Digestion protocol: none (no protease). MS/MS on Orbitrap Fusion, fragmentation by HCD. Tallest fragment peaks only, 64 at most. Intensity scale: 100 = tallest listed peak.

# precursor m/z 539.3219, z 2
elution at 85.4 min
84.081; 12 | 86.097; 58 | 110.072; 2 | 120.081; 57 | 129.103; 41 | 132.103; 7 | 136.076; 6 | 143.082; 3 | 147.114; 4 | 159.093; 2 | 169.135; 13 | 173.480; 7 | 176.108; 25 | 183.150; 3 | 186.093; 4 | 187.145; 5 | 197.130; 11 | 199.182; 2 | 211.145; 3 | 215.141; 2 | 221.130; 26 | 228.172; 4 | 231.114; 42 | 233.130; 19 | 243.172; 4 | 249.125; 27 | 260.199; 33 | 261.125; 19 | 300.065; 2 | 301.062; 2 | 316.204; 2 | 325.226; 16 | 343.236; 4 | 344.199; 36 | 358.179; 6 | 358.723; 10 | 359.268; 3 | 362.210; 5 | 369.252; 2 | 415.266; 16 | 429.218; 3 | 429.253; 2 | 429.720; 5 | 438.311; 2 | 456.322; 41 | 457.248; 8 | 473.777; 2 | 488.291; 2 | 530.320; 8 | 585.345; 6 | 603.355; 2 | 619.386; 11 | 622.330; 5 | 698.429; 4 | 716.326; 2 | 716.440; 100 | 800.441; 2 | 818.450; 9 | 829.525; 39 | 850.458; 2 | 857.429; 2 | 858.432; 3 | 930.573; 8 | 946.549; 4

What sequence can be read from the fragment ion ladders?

The 2+ precursor at m/z 539.3219 corresponds to a neutral mass of 1076.629 Da.

The y ions, taken from the C-terminus, build up from water plus a proton (19.018):
y1 132.103: +113.085 = L/I
y2 260.199: +128.096 = K
y3 359.268: +99.069 = V
y4 456.322: +97.054 = P
y5 619.386: +163.064 = Y
y6 716.440: +97.054 = P
y7 829.525: +113.085 = L/I
y8 930.573: +101.048 = T
Last y ion to whole peptide (MH+): 147.06 = F

For the b series, read from the N-terminus and start from a proton (1.007):
b2 249.125: +248.118 = a gap that may be F + T (this step gives no order)
b3 362.210: +113.085 = L/I
b5 622.330: +260.120 = a gap that may be L/I + M(+15.99), or P + Y (this step gives no order)
b7 818.450: +196.120 = a gap that may be P + V (this step gives no order)
b8 946.549: +128.099 = K
Step from the final b ion to the whole peptide (MH+ - H2O): 113.08 = L/I

With a calculated mass of 1076.627 Da, FTLPYPVKI is the matched peptide. Caveat: nothing in these steps tells L from I.

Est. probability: 0.99
Assignments:
84.081,imm(K-NH3)
86.097,imm(L/I)
120.081,imm(F)
132.103,y1
136.076,imm(Y)
169.135,internal-PV-CO
183.150,internal-LP-CO
187.145,internal-TL-CO
197.130,internal-PV
211.145,internal-LP
215.141,internal-TL
221.130,a2
228.172,internal-VK
231.114,b2-H2O
233.130,internal-PY-CO
243.172,y2-NH3
249.125,b2
260.199,y2
261.125,internal-PY
325.226,internal-PVK
344.199,b3-H2O
358.179,internal-PYP
358.723,y6^2+
359.268,y3
362.210,b3
415.266,y7^2+
438.311,y4-H2O
456.322,y4
457.248,internal-PYPV
473.777,b8^2+
488.291,internal-YPVK
530.320,prec-H2O^2+
585.345,internal-PYPVK
619.386,y5
622.330,b5
716.440,y6
800.441,b7-H2O
818.450,b7
829.525,y7
930.573,y8
946.549,b8